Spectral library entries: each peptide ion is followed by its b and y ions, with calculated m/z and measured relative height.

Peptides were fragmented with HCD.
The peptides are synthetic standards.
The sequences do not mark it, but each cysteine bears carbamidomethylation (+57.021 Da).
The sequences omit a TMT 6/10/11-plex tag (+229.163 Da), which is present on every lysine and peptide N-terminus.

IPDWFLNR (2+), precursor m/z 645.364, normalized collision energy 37
175.119[26] y(1)
289.162[3] y(2)
343.254[47] b(1)
402.246[4] y(3)
474.240[2] y(7)++
549.314[4] y(4)
555.334[34] b(3)
735.394[80] y(5)
741.413[18] b(4)
850.421[5] y(6)
888.482[18] b(5)
947.473[100] y(7)
1001.566[5] b(6)
1115.609[5] b(7)

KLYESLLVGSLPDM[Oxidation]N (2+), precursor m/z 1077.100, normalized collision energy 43
133.061[7] y(1)
280.096[57] y(2)
395.123[26] y(3)
492.176[69] y(4)
587.428[100] b(1)
605.260[4] y(5)
653.413[76] b(7)++
700.512[41] b(2)
702.947[11] b(8)++
731.458[7] b(9)++
863.576[26] b(3)
992.618[44] b(4)
1079.650[63] b(5)
1192.734[46] b(6)
1305.818[30] b(7)
1404.887[7] b(8)
1461.908[6] b(9)

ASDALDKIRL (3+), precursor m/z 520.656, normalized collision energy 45
132.102[4] y(1)
288.203[11] y(2)
301.207[18] b(1)
379.776[24] y(4)++
388.239[13] b(2)
401.287[5] y(3)
437.290[5] y(5)++
503.266[100] b(3)
529.350[20] y(7)++
574.303[49] b(4)
580.340[23] b(7)++
586.864[1] y(8)++
630.380[4] y(9)++
636.882[9] b(8)++
687.387[10] b(5)
758.545[4] y(4)
802.414[30] b(6)
873.572[2] y(5)
1259.752[1] y(9)

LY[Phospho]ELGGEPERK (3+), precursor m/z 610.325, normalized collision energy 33
266.692[17] y(2)++
343.254[9] b(1)
376.276[20] y(1)
379.740[100] y(4)++
444.261[6] y(5)++
472.772[7] y(6)++
501.283[13] y(7)++
557.825[30] y(8)++
586.284[6] b(2)
622.346[3] y(9)++
715.327[20] b(3)
727.350[4] b(10)++
743.861[9] y(10)++
758.472[3] y(4)
828.411[22] b(4)
885.432[7] b(5)
942.453[9] b(6)
1001.558[3] y(7)
1071.496[30] b(7)
1297.591[4] b(9)

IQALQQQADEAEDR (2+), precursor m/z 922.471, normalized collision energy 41
175.119[100] y(1)
290.146[45] y(2)
343.254[66] b(1)
419.188[6] y(3)
471.313[89] b(2)
490.226[33] y(4)
542.350[72] b(3)
619.268[60] y(5)
655.434[41] b(4)
734.295[7] y(6)
783.493[24] b(5)
805.332[7] y(7)
911.551[9] b(6)
933.391[4] y(8)
1039.610[3] b(7)
1061.449[4] y(9)
1189.508[4] y(10)
1225.674[2] b(9)
1302.592[4] y(11)
1373.629[5] y(12)
1501.688[3] y(13)
1669.823[2] b(13)

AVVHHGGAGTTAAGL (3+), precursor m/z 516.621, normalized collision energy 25
132.102[21] y(1)
189.123[48] y(2)
260.160[12] y(3)
331.198[2] y(4)
387.235[1] b(5)++
415.745[1] b(6)++
479.775[3] b(8)++
508.285[3] b(9)++
558.809[6] b(10)++
609.333[25] b(11)++
644.852[86] b(12)++
680.370[100] b(13)++
708.881[66] b(14)++
773.462[1] b(5)

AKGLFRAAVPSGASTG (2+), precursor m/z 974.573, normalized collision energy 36
177.087[12] y(2)
264.119[6] y(3)
301.207[57] b(1)
479.210[4] y(6)
576.262[100] y(7)
637.411[87] b(8)++
658.465[24] b(2)
675.331[10] y(8)
686.945[81] b(9)++
715.487[10] b(3)
735.471[15] b(10)++
778.987[16] b(11)++
807.498[38] b(12)++
824.473[18] y(15)++
828.571[9] b(4)
843.017[46] b(13)++
886.533[37] b(14)++
937.057[13] b(15)++
1120.575[9] y(12)
1273.814[10] b(8)
1290.680[18] y(14)
1372.883[35] b(9)
1647.938[7] y(15)

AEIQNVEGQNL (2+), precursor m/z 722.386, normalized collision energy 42
132.102[6] y(1)
246.145[12] y(2)
301.207[16] b(1)
430.250[85] b(2)
543.334[64] b(3)
671.393[80] b(4)
785.435[100] b(5)
884.504[20] b(6)
1013.547[10] b(7)
1070.568[3] b(8)

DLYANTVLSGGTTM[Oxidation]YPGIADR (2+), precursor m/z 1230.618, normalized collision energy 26
175.119[92] y(1)
290.146[14] y(2)
345.197[47] b(1)
361.183[31] y(3)
458.281[45] b(2)
531.289[4] y(5)
621.345[69] b(3)
628.341[100] y(6)
692.382[53] b(4)
791.405[29] y(7)
806.425[39] b(5)
907.472[39] b(6)
938.440[4] y(8)
1006.541[65] b(7)
1039.488[10] y(9)
1119.625[61] b(8)
1140.535[4] y(10)
1206.657[35] b(9)
1254.578[31] y(12)
1263.678[6] b(10)
1320.700[4] b(11)
1341.610[31] y(13)
1454.694[25] y(14)
1654.811[4] y(16)
1832.894[4] b(15)

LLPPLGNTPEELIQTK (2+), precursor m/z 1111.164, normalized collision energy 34
343.254[51] b(1)
376.276[8] y(1)
456.338[100] b(2)
477.323[9] y(2)
553.391[5] b(3)
605.382[10] y(3)
718.466[4] y(4)
763.528[3] b(5)
820.549[1] b(6)
831.550[3] y(5)
834.972[2] y(13)++
883.498[56] y(14)++
934.592[2] b(7)
940.041[2] y(15)++
960.593[2] y(6)
1035.640[4] b(8)
1089.635[2] y(7)
1186.688[8] y(8)
1287.736[2] y(9)
1401.779[1] y(10)
1458.800[3] y(11)
1668.937[1] y(13)
1765.990[5] y(14)